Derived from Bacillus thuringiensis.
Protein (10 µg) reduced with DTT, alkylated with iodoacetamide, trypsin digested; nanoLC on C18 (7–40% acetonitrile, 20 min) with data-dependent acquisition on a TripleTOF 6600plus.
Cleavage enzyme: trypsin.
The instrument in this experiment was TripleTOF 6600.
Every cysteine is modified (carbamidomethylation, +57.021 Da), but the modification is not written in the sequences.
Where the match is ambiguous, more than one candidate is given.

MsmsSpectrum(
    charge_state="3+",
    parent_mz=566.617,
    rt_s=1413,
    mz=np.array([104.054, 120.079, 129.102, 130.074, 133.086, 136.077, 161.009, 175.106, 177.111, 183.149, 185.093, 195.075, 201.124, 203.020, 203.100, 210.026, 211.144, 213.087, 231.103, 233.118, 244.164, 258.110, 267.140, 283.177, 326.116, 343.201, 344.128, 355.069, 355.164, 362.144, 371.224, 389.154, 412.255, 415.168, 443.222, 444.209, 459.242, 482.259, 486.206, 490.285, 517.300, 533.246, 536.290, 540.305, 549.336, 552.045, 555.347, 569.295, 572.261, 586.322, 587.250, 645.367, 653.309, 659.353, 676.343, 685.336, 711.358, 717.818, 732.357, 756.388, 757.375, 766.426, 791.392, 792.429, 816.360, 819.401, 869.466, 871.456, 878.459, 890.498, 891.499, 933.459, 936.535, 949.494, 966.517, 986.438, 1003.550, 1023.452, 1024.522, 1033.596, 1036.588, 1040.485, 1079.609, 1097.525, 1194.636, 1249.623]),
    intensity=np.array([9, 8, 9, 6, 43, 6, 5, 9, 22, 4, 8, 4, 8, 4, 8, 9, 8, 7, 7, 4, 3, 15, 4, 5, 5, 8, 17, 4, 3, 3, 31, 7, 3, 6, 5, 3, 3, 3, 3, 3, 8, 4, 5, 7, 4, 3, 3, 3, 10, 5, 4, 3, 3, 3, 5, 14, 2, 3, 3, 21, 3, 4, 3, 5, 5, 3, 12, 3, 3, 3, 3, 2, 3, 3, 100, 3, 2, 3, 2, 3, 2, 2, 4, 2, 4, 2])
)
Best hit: ETMAADIPLAIEHMR
How sure: very strong, 99%
Modifications: none | Chemical formula: C72H120N20O23S2 | Matched intensity: 40% | Stretches of unproven order: E1-M3, H13-R15
Annotation: [(443.222, "y3"), (572.261, "y4"), (685.336, "y5"), (756.388, "y6"), (869.466, "y7"), (966.517, "y8"), (1079.609, "y9"), (540.305, "y9(2+)"), (1194.636, "y10"), (362.144, "b3"), (949.494, "y8-NH3"), (213.087, "b2-H2O"), (344.128, "b3-H2O"), (415.168, "b4-H2O"), (486.206, "b5-H2O"), (203.100, "a2"), (258.110, "internal-AAD"), (104.054, "immonium M")]